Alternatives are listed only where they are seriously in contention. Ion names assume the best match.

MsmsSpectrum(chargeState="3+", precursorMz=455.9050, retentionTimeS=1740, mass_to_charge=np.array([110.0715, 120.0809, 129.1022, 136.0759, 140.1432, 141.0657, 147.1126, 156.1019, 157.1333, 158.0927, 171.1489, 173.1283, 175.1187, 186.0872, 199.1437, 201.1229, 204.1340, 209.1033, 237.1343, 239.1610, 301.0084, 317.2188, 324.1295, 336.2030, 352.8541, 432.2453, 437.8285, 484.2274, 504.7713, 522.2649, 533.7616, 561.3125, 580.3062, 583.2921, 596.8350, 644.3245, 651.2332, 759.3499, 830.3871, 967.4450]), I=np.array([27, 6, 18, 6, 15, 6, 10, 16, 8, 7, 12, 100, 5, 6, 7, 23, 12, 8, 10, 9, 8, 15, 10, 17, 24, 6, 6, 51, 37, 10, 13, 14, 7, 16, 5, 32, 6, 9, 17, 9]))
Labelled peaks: 147.1126: y1 +K | 204.1340: y2 +G | 317.2188: y3 +L | 432.2453: y4 +D | 644.3245: y6 +PD | 759.3499: y7 +D | 830.3871: y8 +A | 967.4450: y9 +H | 484.2274: y9++ | 533.7616: y10++ +V | 583.2921: y11++ +V | 201.1229: b2 +TV | 129.1022: y1-H2O | 173.1283: a2 | 171.1489: internal-VV-CO | 199.1437: internal-VV | 209.1033: internal-HA | 237.1343: internal-VH | 324.1295: internal-HAD | 336.2030: internal-VVH | 110.0715: Imm-H
Sequence: TVVVHADPDDLGK (prob. 0.99)
Modifications: none
Calculated monoisotopic mass: 1364.6936 Da
Mass error: -0.3 ppm
Cleavages seen: 10 of 12
Source protein: Superoxide dismutase [Cu-Zn] (LOC113211210, A0A6J1SVJ6)
Measured neutral mass: 1364.693 Da
Stretches of unproven order: T1-V2, P8-D9

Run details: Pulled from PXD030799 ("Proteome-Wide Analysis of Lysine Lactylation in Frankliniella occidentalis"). In terms of species, the sample is from Frankliniella sp. BIOUG14947-G11. Recorded for this sample: material: whole insect; extract: anti-lactyllysine immunoaffinity enrichment. Protease: trypsin. Instrument used: Q Exactive HF. Fragmentation used: HCD.